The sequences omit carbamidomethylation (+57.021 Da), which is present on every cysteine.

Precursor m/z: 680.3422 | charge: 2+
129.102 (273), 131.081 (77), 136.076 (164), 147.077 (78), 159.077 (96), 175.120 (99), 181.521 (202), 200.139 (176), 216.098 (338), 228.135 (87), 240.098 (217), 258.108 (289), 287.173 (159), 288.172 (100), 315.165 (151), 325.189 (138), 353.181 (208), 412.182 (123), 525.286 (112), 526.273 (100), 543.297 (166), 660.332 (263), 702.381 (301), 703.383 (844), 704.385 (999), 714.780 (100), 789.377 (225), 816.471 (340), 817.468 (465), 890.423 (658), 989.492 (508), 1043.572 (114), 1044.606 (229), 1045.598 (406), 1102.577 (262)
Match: EQIVTEGADELR
Reliability: 0.99
PTMs: none | Mass error: +1.5 ppm | Bond coverage: 6 of 11 | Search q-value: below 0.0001 | Protein match: Uncharacterized protein (TGME49_275490, S8EZ80) | Organism: Toxoplasma gondii
Peak identities: 175.120 (y1), 660.332 (y6), 789.377 (y7), 890.423 (y8), 989.492 (y9), 1102.577 (y10), 258.108 (b2), 240.098 (b2-H2O), 353.181 (b3-H2O)

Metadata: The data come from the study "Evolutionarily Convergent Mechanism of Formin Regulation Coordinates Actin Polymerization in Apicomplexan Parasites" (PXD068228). Sampled organism(s): Toxoplasma gondii ME49. Sample conditions: strain: ME49; extract: in-gel tryptic digest. enzyme=trypsin. The instrument was Orbitrap Eclipse.